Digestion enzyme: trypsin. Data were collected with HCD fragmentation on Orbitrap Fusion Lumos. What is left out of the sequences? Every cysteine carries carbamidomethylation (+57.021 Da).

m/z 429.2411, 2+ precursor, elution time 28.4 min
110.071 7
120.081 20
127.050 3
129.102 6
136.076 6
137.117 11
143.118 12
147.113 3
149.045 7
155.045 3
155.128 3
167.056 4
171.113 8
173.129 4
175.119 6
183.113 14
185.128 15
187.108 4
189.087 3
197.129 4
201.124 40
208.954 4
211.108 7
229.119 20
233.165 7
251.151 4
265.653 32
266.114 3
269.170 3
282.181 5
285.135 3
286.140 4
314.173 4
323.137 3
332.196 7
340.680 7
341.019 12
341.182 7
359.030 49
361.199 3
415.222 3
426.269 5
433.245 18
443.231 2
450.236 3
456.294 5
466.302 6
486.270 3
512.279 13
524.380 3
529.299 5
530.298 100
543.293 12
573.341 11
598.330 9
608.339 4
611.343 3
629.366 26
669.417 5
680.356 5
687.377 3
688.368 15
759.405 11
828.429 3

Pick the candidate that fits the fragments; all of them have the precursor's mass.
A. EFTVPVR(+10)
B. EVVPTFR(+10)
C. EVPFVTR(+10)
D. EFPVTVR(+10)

Option: B; peptide: EVVPTFR(+10). Matches (b and y ions) = 1 for A, 7 for B, 3 for C and 1 for D.

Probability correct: 0.99
Peaks accounted for: 185.13 -> y1 | 332.20 -> y2 | 433.25 -> y3 | 530.30 -> y4 | 265.65 -> y4++ | 629.37 -> y5 | 229.12 -> b2 | 211.11 -> b2-H2O | 201.12 -> a2 | 197.13 -> internal-VP | 120.08 -> Imm-F